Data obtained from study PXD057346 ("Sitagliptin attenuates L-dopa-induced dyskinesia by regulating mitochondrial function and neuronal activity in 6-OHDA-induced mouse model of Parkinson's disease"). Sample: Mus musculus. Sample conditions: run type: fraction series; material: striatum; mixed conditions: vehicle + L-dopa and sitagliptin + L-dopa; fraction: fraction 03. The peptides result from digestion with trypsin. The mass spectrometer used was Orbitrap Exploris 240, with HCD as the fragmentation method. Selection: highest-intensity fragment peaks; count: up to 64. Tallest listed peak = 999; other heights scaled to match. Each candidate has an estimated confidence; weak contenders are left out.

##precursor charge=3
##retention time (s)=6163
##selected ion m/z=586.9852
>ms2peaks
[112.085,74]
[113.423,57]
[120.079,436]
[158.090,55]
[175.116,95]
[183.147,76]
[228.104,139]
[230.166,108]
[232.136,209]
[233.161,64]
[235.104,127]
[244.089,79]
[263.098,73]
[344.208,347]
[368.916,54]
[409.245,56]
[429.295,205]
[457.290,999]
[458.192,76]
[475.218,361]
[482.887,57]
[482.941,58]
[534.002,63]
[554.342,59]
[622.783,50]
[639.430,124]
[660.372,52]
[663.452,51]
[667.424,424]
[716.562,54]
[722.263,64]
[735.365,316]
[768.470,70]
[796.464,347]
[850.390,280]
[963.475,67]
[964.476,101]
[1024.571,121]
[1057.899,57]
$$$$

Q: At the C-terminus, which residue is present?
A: Arginine, i.e. R.

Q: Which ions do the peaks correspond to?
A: {"175.116": "y_1 +R", "232.136": "y_2 +G", "475.218": "y_4 +NE", "735.365": "y_6 +FL", "850.390": "y_7 +D", "963.475": "y_8 +L", "344.208": "b_1 +[+229.1629]-N", "457.290": "b_2 +L", "554.342": "b_3 +P", "667.424": "b_4 +L", "796.464": "b_5 +E", "1024.571": "b_7 +LD", "158.090": "y_1-NH3", "458.192": "y_4-NH3", "429.295": "a_2", "639.430": "a_4", "768.470": "a_5", "235.104": "DF-CO internal", "244.089": "NE internal", "263.098": "DF internal", "112.085": "R-NH3 immonium", "120.079": "F immonium", "230.166": "cleaved tag"}

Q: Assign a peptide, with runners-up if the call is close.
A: [+229.1629]-NLPLELDFLNEGR
ID confidence: 0.99
Could also be: -

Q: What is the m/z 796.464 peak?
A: That peak, m/z 796.464, is b_5: the first 5 residues (NLPLE), charge 1+.

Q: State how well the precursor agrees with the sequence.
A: Theory gives m/z 586.9911; the error is then -10.1 ppm.